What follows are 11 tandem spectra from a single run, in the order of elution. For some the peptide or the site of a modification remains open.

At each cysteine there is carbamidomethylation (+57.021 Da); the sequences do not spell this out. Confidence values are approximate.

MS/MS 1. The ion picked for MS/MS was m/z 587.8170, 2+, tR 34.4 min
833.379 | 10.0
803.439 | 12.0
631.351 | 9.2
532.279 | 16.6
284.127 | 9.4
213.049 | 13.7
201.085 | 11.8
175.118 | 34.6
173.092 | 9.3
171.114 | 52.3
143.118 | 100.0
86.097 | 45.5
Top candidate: AVAETAVSAAAGR via the M+1 peak
How sure: 90%
Explained intensity: 76% | Backbone bonds with an ion: 5 of 12 | Order not shown by the fragments: A1-V2, A3-E4, T5-A6, S8-G12
Ions assigned:
* 143.12 = a(2)
* 171.11 = b(2)
* 173.09 = internal-TA
* 175.12 = y(1)
* 201.09 = internal-AE
* 532.28 = y(6)
* 631.35 = y(7)
* 803.44 = y(9)

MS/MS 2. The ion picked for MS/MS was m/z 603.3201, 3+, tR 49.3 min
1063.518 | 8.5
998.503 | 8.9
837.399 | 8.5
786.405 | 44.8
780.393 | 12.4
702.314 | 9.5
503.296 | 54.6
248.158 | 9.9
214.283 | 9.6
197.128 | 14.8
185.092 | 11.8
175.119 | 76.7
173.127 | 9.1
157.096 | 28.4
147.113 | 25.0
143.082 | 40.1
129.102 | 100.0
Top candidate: AAVPSLNRPDAPDSLQR via the M+1 peak
How sure: 80%
Ions assigned:
* 143.08 = b(2)
* 157.10 = internal-PS-CO
* 175.12 = y(1)
* 185.09 = internal-PS
* 197.13 = internal-VP
* 503.30 = y(4)
* 786.41 = y(7)
* 998.50 = y(9)

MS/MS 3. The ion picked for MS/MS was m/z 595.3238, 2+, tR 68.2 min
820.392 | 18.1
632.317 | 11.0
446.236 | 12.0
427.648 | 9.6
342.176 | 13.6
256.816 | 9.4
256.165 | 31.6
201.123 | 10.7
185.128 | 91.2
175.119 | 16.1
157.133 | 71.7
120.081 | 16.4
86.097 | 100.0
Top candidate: ALALSTWSPSR via the M+1 peak
How sure: 99%
Explained intensity: 91% | Backbone bonds with an ion: 6 of 10 | Order not shown by the fragments: A1-L2, S5-T6, S8-S10
Ions assigned:
* 86.10 = imm(L/I)
* 157.13 = a(2)
* 175.12 = y(1)
* 185.13 = b(2)
* 201.12 = internal-LS
* 256.17 = b(3)
* 342.18 = y(3)-NH3
* 446.24 = y(4)
* 632.32 = y(5)
* 820.39 = y(7)

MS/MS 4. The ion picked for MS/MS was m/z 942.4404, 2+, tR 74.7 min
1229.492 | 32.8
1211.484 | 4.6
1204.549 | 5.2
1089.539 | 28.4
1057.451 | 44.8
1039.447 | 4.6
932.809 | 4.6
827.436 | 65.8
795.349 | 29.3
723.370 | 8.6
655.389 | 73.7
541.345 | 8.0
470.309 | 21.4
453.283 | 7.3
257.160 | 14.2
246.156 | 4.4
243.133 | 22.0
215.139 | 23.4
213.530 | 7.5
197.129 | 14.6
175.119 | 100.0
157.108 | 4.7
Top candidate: ELLSSQDFDGDNAPVVR + a sodium ion in place of a proton (+21.982 Da) (site open)
How sure: 40%
Ions assigned:
* 157.11 = y(1)-H2O
* 175.12 = y(1)
* 197.13 = internal-PV
* 257.16 = y(2)-NH3
* 453.28 = y(4)-NH3
* 470.31 = y(4)
* 541.35 = y(5)
* 655.39 = y(6)
* 795.35 = b(7)
* 827.44 = y(8)
* 1057.45 = b(9)
* 1089.54 = y(10)
* 1204.55 = y(11)
* 1211.48 = b(11)-H2O
* 1229.49 = b(11)

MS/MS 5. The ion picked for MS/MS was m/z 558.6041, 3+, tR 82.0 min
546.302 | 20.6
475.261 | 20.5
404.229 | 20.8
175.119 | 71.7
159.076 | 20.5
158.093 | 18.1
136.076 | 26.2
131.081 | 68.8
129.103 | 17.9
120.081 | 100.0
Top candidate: SAADGFTSFATAAAGATR via the M+1 peak
How sure: 90%
Explained intensity: 89% | Backbone bonds with an ion: 5 of 17 | Order not shown by the fragments: S1-A2, A3-A12, G15-T17
Ions assigned:
* 120.08 = imm(F)
* 131.08 = a(2)
* 158.09 = y(1)-NH3
* 159.08 = b(2)
* 175.12 = y(1)
* 404.23 = y(4)
* 475.26 = y(5)
* 546.30 = y(6)

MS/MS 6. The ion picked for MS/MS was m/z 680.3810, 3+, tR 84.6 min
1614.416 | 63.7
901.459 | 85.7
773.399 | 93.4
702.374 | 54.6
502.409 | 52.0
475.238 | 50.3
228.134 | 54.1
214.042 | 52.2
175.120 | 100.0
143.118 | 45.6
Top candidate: AEKLQLLNQVQAINWNR via the M+1 peak
How sure: 90%
Explained intensity: 67% | Backbone bonds with an ion: 5 of 16 | Order not shown by the fragments: A1-V10, I13-N14, W15-N16
Ions assigned:
* 175.12 = y(1)
* 228.13 = internal-LN
* 475.24 = y(3)
* 702.37 = y(5)
* 773.40 = y(6)
* 901.46 = y(7)

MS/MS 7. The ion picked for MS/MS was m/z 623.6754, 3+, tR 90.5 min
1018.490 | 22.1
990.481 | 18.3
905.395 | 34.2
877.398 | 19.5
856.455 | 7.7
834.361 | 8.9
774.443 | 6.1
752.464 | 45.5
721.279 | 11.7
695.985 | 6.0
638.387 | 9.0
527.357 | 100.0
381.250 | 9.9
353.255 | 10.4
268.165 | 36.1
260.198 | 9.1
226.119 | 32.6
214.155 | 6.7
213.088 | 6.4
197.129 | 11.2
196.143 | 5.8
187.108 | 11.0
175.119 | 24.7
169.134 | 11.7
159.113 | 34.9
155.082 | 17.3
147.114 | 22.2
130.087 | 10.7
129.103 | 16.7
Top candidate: VSGGDAPDIAIVPQPGLLK + a sodium ion in place of a proton (+21.982 Da) (site open)
How sure: 90%
Ions assigned:
* 129.10 = y(1)-H2O
* 130.09 = y(1)-NH3
* 147.11 = y(1)
* 155.08 = internal-PG
* 159.11 = a(2)
* 169.13 = internal-VP-CO
* 187.11 = b(2)
* 197.13 = internal-VP
* 213.09 = internal-PD
* 226.12 = b(3)-H2O
* 260.20 = y(2)
* 268.17 = internal-PGL
* 381.25 = internal-AIVP
* 527.36 = y(5)
* 638.39 = y(6)-NH3
* 721.28 = b(8)
* 752.46 = y(7)
* 834.36 = b(9)
* 905.40 = b(10)
* 1018.49 = b(11)

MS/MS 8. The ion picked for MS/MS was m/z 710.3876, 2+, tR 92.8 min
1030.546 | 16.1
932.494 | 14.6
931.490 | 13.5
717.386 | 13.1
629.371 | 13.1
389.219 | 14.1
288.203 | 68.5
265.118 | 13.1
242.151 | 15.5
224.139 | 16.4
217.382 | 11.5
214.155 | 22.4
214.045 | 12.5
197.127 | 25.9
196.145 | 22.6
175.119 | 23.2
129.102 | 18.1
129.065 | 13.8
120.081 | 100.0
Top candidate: QLFVVDVASGDLR via the M+1 peak
How sure: 99%
Explained intensity: 71% | Backbone bonds with an ion: 6 of 12 | Order not shown by the fragments: Q1-L2, V5-D6, V7-D11
Ions assigned:
* 120.08 = imm(F)
* 175.12 = y(1)
* 214.16 = a(2)
* 224.14 = b(2)-H2O
* 242.15 = b(2)
* 288.20 = y(2)
* 389.22 = b(3)
* 717.39 = y(7)
* 931.49 = y(9)
* 932.49 = y(9) isotope
* 1030.55 = y(10)

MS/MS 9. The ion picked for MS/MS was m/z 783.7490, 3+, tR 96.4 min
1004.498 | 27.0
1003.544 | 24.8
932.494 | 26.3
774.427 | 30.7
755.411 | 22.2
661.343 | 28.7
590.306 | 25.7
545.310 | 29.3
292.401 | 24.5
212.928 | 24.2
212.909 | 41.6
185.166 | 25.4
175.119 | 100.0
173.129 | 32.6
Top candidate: LVDEAHAAASGPLLASALATQWR via the M+1 peak
How sure: 90%
Explained intensity: 51% | Backbone bonds with an ion: 5 of 22 | Order not shown by the fragments: L1-A15, S16-A17, T20-W22
Ions assigned:
* 175.12 = y(1)
* 185.17 = a(2)
* 590.31 = y(4)
* 661.34 = y(5)
* 774.43 = y(6)
* 932.49 = y(8)

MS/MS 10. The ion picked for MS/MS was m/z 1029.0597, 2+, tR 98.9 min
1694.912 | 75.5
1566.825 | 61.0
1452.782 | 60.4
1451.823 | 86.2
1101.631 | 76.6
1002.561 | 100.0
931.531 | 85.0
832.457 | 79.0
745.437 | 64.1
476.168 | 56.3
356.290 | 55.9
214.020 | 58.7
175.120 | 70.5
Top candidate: VAFATDGPPVVAVSGISLEAR via the M+1 peak
How sure: 90%
Explained intensity: 54% | Backbone bonds with an ion: 6 of 20 | Order not shown by the fragments: V1-D6, G7-V10, S14-A20
Ions assigned:
* 175.12 = y(1)
* 832.46 = y(8)
* 931.53 = y(9)
* 1002.56 = y(10)
* 1101.63 = y(11)
* 1451.82 = y(15)

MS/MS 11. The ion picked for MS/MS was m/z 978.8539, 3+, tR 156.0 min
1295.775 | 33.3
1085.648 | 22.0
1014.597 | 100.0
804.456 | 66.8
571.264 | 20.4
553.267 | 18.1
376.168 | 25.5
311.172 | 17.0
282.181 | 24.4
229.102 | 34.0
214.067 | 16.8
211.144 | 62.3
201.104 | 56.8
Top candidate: EINDVIWDYVPM(ox)FPIAPLPNVYAIK via the M+1 peak
How sure: 55%
Ions assigned:
* 211.14 = internal-PI
* 282.18 = internal-PIA
* 311.17 = internal-PNV
* 553.27 = b(5)-H2O
* 571.26 = b(5)
* 804.46 = y(7)
* 1014.60 = y(9)
* 1085.65 = y(10)
* 1295.78 = y(12)

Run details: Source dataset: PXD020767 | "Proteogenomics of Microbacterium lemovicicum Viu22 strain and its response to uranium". Species: Microbacterium sp. LEw-1055. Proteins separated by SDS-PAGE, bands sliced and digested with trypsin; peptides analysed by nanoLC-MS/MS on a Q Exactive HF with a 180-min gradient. Experimental condition: strain: Viu22. Proteolysis was carried out with trypsin. The spectra were recorded on Q Exactive HF.